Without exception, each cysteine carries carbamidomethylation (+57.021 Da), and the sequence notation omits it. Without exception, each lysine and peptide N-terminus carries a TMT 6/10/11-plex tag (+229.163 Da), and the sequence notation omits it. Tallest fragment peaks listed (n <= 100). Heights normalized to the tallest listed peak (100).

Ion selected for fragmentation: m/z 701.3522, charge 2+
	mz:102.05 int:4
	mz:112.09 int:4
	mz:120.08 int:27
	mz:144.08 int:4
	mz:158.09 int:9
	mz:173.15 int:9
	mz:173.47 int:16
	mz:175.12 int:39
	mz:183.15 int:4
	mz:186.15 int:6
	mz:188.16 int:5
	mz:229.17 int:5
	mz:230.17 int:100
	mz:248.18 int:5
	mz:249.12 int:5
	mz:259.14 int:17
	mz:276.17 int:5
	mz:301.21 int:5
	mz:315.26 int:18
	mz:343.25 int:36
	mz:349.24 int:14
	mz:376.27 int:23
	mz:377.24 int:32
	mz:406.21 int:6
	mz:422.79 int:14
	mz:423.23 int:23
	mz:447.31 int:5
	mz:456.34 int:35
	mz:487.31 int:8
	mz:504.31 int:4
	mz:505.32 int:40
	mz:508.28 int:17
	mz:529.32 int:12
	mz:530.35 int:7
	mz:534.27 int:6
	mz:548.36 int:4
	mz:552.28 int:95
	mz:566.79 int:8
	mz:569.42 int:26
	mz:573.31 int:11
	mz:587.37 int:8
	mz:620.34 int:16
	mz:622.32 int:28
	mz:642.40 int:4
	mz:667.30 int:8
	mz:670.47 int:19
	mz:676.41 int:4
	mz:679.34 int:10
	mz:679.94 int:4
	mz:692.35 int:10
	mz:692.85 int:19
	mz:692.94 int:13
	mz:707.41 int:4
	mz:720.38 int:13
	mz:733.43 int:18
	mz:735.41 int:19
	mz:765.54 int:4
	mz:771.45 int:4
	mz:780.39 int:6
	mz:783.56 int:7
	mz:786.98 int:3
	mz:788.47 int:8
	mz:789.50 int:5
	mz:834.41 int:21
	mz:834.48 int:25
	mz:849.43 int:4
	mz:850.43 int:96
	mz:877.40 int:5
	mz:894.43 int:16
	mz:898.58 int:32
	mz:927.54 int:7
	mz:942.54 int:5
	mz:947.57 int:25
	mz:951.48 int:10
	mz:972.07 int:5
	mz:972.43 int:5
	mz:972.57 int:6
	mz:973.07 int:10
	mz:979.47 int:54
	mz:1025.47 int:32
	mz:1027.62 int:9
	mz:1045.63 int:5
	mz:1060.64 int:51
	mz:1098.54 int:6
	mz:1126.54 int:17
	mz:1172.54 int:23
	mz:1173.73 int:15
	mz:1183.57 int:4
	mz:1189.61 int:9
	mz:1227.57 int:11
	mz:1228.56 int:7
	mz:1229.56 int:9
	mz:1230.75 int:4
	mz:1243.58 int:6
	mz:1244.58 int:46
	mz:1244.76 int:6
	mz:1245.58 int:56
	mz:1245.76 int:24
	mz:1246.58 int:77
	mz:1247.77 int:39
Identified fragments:
- 175.12: y1
- 276.17: y2
- 423.23: y3
- 552.28: y4
- 667.30: y5
- 780.39: y6
- 894.43: y7
- 1025.47: y8
- 377.24: b1
- 508.28: b2
- 622.32: b3
- 735.41: b4
- 850.43: b5
- 979.47: b6
- 1126.54: b7
- 158.09: y1-17
- 259.14: y2-17
- 406.21: y3-17
- 534.27: y4-18
- 877.40: y7-17
- 349.24: a1
- 707.41: a4
- 951.48: a6
- 1098.54: a7
- 692.35: prec-18(2+)
- 692.85: prec-17(2+)
- 102.05: Imm-E
- 112.09: Imm-R-17
- 120.08: Imm-F
- 230.17: intact tag
Call: FMNLDEFTR [very high]
Monoisotopic mass: 1400.6961 Da
Mass error: -4.5 ppm
Explained intensity: 42%
Cleavages seen: 8 of 8
Organism: Chaetomium thermophilum
Measured neutral mass: 1400.690 Da
Stretches of unproven order: none
Likely also present: ILLTLDEK, 2+, precursor 701.95. Ions: y1 376.27, b2 456.34, y2 505.32, b3 569.42, y3 620.34, b4 670.47, y4 733.43, b5 783.56, y5 834.48, b6 898.58, b7 1027.62, y7 1060.64

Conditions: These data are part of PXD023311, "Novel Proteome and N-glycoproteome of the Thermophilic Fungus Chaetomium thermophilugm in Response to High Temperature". Organism of origin: Thermochaetoides thermophila. Conditions of this sample: strain: CGMCC 3.17990; material: mycelium; medium: CCM medium; time: 3 days growth; temperature: 30, 50 and 55 °C mixed in one TMT set; fraction: 7. Protein cleavage by trypsin. Spectra from Q Exactive Plus, fragmentation method HCD.